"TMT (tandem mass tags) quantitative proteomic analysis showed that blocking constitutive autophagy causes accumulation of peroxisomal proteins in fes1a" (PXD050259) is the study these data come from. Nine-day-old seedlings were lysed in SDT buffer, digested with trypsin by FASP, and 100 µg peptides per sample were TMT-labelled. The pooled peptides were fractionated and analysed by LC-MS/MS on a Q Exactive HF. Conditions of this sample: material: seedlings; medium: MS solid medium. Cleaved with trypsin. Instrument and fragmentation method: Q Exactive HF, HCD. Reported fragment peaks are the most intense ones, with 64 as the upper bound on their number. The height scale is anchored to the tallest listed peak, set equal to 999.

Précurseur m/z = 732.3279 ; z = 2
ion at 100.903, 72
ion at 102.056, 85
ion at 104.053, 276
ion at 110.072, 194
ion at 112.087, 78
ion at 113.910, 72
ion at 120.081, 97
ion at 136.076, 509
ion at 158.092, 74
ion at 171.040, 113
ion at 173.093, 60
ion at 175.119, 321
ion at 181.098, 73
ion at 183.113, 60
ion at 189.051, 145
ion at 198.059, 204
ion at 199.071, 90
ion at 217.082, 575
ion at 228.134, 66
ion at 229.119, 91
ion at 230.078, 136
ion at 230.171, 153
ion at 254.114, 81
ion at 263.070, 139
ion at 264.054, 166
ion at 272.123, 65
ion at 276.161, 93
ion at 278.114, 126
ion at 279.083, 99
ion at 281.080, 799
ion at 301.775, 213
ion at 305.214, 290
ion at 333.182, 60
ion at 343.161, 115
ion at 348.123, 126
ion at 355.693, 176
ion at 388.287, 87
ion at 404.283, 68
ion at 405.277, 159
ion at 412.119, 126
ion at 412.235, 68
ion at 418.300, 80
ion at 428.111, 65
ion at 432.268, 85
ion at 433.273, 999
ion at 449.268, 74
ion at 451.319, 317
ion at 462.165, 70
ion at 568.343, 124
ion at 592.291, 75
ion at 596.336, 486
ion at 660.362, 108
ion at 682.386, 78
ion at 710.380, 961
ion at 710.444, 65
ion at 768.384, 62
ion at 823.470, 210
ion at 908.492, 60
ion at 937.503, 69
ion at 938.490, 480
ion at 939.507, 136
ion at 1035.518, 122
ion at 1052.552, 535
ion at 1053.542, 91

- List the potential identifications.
  (tmtpro)-QYNLDNMM(ox)D, probability 99%

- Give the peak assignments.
  281.080: y(2); 412.119: y(3); 433.273: b(1); 596.336: b(2); 710.380: b(3); 823.470: b(4); 938.490: b(5); 217.082: y(2)-CH4SO; 263.070: y(2)-H2O; 348.123: y(3)-CH4SO; 462.165: y(4)-CH4SO; 405.277: a(1); 568.343: a(2); 682.386: a(3); 228.134: int(NL); 229.119: int(LD); 230.078: int(DN); 278.114: int(YN); 279.083: int(MM(ox)); 343.161: int(NLD); 104.053: immonium M; 136.076: immonium Y; 305.214: tag ion

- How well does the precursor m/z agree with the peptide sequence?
  Since the calculated m/z is 732.3269, the error works out to +1.3 ppm.